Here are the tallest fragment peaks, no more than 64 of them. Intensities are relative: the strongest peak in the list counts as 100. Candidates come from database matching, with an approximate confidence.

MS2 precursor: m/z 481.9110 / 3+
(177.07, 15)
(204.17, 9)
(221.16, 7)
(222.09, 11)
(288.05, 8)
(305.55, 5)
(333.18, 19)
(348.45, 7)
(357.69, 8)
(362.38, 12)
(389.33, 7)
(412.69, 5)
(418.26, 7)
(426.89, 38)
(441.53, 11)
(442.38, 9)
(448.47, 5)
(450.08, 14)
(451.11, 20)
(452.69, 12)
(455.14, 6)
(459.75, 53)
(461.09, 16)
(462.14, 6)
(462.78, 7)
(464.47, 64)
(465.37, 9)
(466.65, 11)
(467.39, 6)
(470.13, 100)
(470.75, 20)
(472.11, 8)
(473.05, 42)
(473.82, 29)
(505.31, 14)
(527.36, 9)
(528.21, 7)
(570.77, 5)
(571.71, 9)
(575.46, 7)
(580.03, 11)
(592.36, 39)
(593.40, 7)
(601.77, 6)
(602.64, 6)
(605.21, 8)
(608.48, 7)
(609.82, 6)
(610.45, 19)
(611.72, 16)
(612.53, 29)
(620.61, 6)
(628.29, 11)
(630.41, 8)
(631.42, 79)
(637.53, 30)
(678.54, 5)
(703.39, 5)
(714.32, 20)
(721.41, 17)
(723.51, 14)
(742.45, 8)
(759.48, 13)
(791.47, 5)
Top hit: [Carbamidomethyl]-LDRPAIESSNER, probability 75%; alternatively another sequence or form, probability 25%
Neutral mass: 1442.711 Da
Peak assignments:
  505.31 y4
  592.36 y5
  721.41 y6
  580.03 y10++
  637.53 y11++
  610.45 b5
  723.51 b6
  362.38 b6++
  426.89 b7++
  470.13 b8++
  703.39 y6-H2O

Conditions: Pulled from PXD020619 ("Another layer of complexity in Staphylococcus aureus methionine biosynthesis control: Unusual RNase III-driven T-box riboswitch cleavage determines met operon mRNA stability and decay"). The analysed material came from Staphylococcus aureus subsp. aureus str. Newman. The enzyme used for digestion was trypsin. Frag. method: CID. Fragment tolerance: 0.5 m/z.